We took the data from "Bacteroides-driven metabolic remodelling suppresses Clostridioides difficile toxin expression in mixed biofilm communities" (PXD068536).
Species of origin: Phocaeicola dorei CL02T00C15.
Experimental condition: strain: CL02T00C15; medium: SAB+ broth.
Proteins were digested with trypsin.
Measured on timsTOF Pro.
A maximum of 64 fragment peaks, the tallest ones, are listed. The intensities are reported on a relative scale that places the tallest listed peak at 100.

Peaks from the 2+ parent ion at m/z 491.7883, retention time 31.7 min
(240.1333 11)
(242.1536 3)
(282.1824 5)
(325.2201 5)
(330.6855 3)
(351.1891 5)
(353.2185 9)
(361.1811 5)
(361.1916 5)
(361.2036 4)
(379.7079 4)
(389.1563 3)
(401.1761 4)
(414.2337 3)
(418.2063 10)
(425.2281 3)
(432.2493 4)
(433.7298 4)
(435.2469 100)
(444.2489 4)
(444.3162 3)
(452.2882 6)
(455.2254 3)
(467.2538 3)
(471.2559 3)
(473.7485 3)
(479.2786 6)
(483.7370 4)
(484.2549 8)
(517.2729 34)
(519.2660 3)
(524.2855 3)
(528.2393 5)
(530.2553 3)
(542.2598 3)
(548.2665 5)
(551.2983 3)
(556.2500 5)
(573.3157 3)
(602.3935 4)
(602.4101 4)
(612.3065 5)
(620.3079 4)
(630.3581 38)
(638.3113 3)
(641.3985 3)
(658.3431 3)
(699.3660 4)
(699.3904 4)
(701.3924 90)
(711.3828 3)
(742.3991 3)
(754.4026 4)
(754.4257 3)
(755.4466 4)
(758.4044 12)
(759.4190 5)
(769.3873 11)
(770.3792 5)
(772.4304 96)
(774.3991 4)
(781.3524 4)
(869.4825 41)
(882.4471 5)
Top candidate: IPAALVNER
Probability: 0.99
Modifications: none
Elemental formula: C43H75N13O13
Calculated mass: 981.5607 Da
Error: +1.3 ppm
Intensity explained: 67%
Residues the ladder does not order: N7-R9
Annotated peaks: 418.21 [y3+], 517.27 [y4+], 630.36 [y5+], 701.39 [y6+], 772.43 [y7+], 869.48 [y8+], 435.25 [y8++], 282.18 [b3+], 353.22 [b4+], 401.18 [y3-NH3+], 754.43 [y7-H2O+], 240.13 [PAA internal], 452.29 [PAALV internal]